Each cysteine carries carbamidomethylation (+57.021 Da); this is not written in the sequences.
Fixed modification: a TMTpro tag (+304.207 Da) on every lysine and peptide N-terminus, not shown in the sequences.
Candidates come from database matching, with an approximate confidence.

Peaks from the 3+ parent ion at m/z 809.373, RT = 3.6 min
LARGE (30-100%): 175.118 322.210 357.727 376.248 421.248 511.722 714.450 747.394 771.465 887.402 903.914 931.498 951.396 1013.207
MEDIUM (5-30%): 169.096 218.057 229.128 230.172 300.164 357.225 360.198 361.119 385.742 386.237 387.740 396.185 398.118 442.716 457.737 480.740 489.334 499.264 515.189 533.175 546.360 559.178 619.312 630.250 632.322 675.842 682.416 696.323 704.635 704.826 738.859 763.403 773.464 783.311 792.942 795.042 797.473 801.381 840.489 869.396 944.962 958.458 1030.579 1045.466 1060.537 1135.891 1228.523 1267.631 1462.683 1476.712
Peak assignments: 175.118 (y1 +R), 783.311 (y6), 951.396 (y8 +PA), 511.722 (y9(2+) +A), 376.248 (b1 +A), 489.334 (b2 +L), 546.360 (b3 +G), 714.450 (b5 +PA), 771.465 (b6 +G), 931.498 (b7 +C), 1060.537 (b8 +E), 887.402 (y8-64), 1045.466 (y10-64), 361.119 (internal CEA), 515.189 (internal PAGCE), 630.250 (internal PATCAE)
Shortlist:
#1 ALGPAGCEADASAPATCAEM(ox)R [99%]
Modifications: oxidation on M20
Share of listed intensity explained: 39%
Precursor neutral mass: 2425.097 Da

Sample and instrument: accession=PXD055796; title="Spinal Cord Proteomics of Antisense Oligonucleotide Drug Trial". Material from Homo sapiens was analysed. Digestion enzyme: trypsin. The mass spectrometer used was Orbitrap Astral, with HCD as the fragmentation method.